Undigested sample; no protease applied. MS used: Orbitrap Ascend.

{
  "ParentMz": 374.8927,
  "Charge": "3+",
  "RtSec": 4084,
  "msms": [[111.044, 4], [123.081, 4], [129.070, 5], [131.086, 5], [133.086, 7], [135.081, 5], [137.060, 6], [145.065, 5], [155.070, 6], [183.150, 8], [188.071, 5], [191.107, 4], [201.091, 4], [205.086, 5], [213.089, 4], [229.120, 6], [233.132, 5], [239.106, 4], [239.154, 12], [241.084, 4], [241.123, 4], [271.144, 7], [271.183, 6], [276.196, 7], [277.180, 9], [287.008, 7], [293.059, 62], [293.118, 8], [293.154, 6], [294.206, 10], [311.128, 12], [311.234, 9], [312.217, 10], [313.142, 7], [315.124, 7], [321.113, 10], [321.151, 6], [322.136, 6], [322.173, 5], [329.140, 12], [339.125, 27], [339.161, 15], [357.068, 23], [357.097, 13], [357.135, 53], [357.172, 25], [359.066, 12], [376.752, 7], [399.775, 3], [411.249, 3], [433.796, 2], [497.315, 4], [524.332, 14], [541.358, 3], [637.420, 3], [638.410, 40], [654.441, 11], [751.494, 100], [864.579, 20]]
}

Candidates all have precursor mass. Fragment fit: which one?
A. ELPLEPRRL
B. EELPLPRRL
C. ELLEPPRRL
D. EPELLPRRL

Choice B (EELPLPRRL). For the b and y ions, the match counts are 3 for A, 6 for B, 4 for C and 4 for D.

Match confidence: confident
Peak labels:
241.084,b2-H2O
271.183,y4 2+
497.315,y8 2+
524.332,y4-NH3
541.358,y4
637.420,y5-NH3
654.441,y5
751.494,y6
864.579,y7